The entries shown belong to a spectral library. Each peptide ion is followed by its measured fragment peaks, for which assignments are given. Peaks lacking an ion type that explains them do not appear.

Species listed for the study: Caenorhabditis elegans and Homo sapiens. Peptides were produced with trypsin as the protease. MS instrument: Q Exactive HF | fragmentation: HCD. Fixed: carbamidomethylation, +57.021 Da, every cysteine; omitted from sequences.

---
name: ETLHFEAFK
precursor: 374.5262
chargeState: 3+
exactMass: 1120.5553
peak_mz: [84.045, 84.081, 86.097, 102.055, 110.072, 120.081, 129.102, 130.087, 147.113, 183.113, 187.144, 197.129, 213.087, 215.140, 223.155, 232.118, 251.150, 277.118, 285.133, 294.181, 348.156, 365.223, 380.692, 389.698, 446.239, 485.216, 494.261, 641.323]
i: [137, 103, 273, 66, 148, 238, 125, 102, 163, 16, 51, 50, 18, 18, 21, 999, 37, 16, 30, 43, 17, 25, 17, 71, 23, 15, 14, 35]
ann: ["immonium E-H2O", "immonium K-NH3", "immonium L/I", "a1", "immonium H", "immonium F", "y1-H2O", "y1-NH3", "y1", "y3++", "internal TL-CO", "internal TL-H2O", "b2-H2O", "internal TL", "internal LH-CO", "b4-H2O++", "internal LH", "internal FE", "internal HF", "y2", "internal FEA", "y3", "y6-H2O++", "y6++", "y7++", "internal HFEA", "y4", "y5"]
ID confidence: confident, 99%

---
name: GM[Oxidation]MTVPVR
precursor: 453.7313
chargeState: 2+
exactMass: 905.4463
peak_mz: [70.066, 72.081, 74.061, 104.053, 112.087, 141.066, 158.092, 175.119, 205.064, 296.197, 354.214, 371.240, 421.732, 470.309, 571.357, 684.390, 702.398]
i: [438, 498, 161, 148, 68, 581, 78, 736, 942, 209, 451, 759, 292, 349, 757, 96, 999]
ann: ["immonium P", "immonium V", "immonium T", "immonium M", "immonium R-NH3", "b2-CH4SO", "y1-NH3", "y1", "b2", "internal VPV", "y3-NH3", "y3", "parent-CH4SO++", "y4", "y5", "y6-H2O", "y6"]
ID confidence: confident, 99%

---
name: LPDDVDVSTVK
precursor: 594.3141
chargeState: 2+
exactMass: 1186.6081
peak_mz: [84.081, 86.097, 129.102, 130.086, 147.113, 183.149, 211.142, 246.181, 328.114, 427.181, 434.263, 533.330, 537.770, 542.209, 648.359, 862.453, 977.483, 1074.531]
i: [259, 999, 396, 260, 497, 137, 70, 101, 178, 67, 106, 83, 452, 74, 99, 142, 216, 79]
ann: ["immonium K-NH3", "immonium L/I", "y1-H2O", "y1-NH3", "y1", "a2", "b2", "y2", "internal PDD", "internal PDDV", "y4", "y5", "y10++", "internal PDDVD", "y6", "y8", "y9", "y10"]
ID confidence: confident, 99%

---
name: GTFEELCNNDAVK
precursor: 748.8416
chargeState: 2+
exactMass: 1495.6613
peak_mz: [120.081, 129.102, 130.087, 131.081, 147.113, 159.077, 288.135, 317.219, 406.163, 546.287, 660.333, 820.363, 933.450, 1062.494, 1191.536]
i: [999, 432, 303, 66, 607, 73, 236, 85, 84, 61, 138, 278, 190, 168, 106]
ann: ["immonium F", "y1-H2O", "y1-NH3", "a2", "y1", "b2", "b3-H2O", "y3", "internal FEE", "y5", "y6", "y7", "y8", "y9", "y10"]
ID confidence: confident, 99%

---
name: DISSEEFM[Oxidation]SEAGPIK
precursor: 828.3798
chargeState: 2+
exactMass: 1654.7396
peak_mz: [120.081, 129.102, 130.087, 147.113, 201.124, 229.118, 298.139, 316.150, 357.251, 385.173, 414.271, 485.308, 614.354, 701.383, 784.417, 848.415, 931.487, 995.485, 1060.531, 1124.533, 1253.576, 1276.608, 1427.627]
i: [226, 384, 130, 231, 999, 367, 73, 56, 92, 71, 223, 151, 59, 142, 107, 139, 160, 185, 129, 175, 81, 63, 87]
ann: ["immonium F", "y1-H2O", "y1-NH3", "y1", "a2", "b2", "b3-H2O", "b3", "y3", "b4-H2O", "y4", "y5", "y6", "y7", "y8-CH4SO", "y8", "y9-CH4SO", "y9", "y10-CH4SO", "y10", "y11", "y12-CH4SO", "y13"]
ID confidence: confident, 99%

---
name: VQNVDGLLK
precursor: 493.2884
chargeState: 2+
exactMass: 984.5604
peak_mz: [72.082, 84.045, 84.082, 86.097, 87.056, 88.040, 101.071, 129.103, 130.087, 147.113, 186.124, 200.139, 211.108, 214.118, 228.135, 260.197, 286.140, 325.152, 386.167, 430.302, 434.748, 545.332, 644.401, 741.415, 758.442, 869.474]
i: [999, 89, 217, 785, 58, 61, 83, 334, 184, 403, 67, 48, 126, 59, 232, 183, 73, 37, 54, 170, 130, 117, 71, 38, 189, 86]
ann: ["immonium V", "immonium Q-NH3", "immonium K-NH3", "immonium L/I", "immonium N", "immonium D", "immonium Q", "y1-H2O", "y1-NH3", "y1", "internal NV-CO", "a2", "b2-NH3", "internal NV", "b2", "y2", "internal DGL", "b3-NH3", "internal NVDG", "y4", "y8-H2O++", "y5", "y6", "y7-NH3", "y7", "y8-NH3"]
ID confidence: confident, 99%